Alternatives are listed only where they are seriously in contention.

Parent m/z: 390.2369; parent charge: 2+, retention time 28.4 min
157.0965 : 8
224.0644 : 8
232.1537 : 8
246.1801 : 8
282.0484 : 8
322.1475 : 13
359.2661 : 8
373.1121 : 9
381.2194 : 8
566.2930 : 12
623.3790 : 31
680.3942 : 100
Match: VGYTLVK
Estimated confidence: 0.98
Elemental formula: C37H62N8O10 | Calculated mass: 778.4589 Da | Error: +0.5 ppm | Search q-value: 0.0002 | Source protein: Type IV collagen alpha 6 chain (Col4a6, Q9ESQ1)
Interpreted peaks: b2 = 157.0965, y2 = 246.1801, y3 = 359.2661, y5 = 623.3790, y6 = 680.3942

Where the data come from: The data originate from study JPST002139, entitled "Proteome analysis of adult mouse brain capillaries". Taxonomy: Mus musculus. Brain capillary fractions isolated from single mouse brains and whole brain lysates; trypsin digestion with phase transfer surfactant; nanoLC on TripleTOF, information-dependent acquisition (IDA) and DIA/SWATH for quantification. The sample: time: adult. The proteins underwent trypsin digestion. Instrument of acquisition: TripleTOF 5600.